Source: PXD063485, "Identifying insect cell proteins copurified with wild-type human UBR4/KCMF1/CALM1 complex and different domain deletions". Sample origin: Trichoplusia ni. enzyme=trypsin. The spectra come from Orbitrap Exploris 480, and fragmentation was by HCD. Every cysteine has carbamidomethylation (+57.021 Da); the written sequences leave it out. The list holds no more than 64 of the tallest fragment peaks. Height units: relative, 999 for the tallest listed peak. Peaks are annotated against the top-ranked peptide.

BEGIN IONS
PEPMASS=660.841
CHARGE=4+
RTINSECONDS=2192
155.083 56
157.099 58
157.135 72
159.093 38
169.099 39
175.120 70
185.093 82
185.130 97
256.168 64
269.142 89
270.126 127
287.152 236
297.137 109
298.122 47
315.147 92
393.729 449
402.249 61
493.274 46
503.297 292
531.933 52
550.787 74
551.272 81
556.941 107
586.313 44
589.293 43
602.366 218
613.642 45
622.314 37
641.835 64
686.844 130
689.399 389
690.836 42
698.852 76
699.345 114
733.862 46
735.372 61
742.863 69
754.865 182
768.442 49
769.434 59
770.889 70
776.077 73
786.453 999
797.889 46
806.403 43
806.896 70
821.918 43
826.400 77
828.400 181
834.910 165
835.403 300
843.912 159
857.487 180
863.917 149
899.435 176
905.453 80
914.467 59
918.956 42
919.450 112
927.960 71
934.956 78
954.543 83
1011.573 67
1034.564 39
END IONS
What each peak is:
y1 +R	175.120
y3 +LN	402.249
y4 +T	503.297
y5 +V	602.366
y6 +S	689.399
y7 +P	786.453
y7^2	393.729
y8 +A	857.487
y9 +P	954.543
y10 +G	1011.573
y14^2	735.372
y22^3	776.077
b2 +QW	315.147
b9	1034.564
b10^2 +H	586.313
b15^2	843.912
b17^2 +PA	927.960
y7-H2O	768.442
b2-H2O	297.137
b2-NH3	298.122
b5-NH3	622.314
b11-NH3^2	641.835
b12-H2O^2	698.852
b12-NH3^2	699.345
b13-NH3^2	742.863
b14-H2O^2	806.403
b14-NH3^2	806.896
b15-H2O^2	834.910
b15-NH3^2	835.403
b17-H2O^2	918.956
b17-NH3^2	919.450
a2	287.152
int(PG)	155.083
int(PS-CO)	157.099
int(PA)	169.099
int(PS)	185.093
immonium W	159.093
Best match: QWPARPGLQHQN[+0.9840]SQGPAPSVTLNR [70%]; alternatively QWPARPGLQHQ[+0.9840]NSQGPAPSVTLNR [10%]; alternatively QWPARPGLQHQNSQ[+0.9840]GPAPSVTLNR [10%]
The fragments leave the site open.
Organism: Trichoplusia ni; Observed mass: 2639.335 Da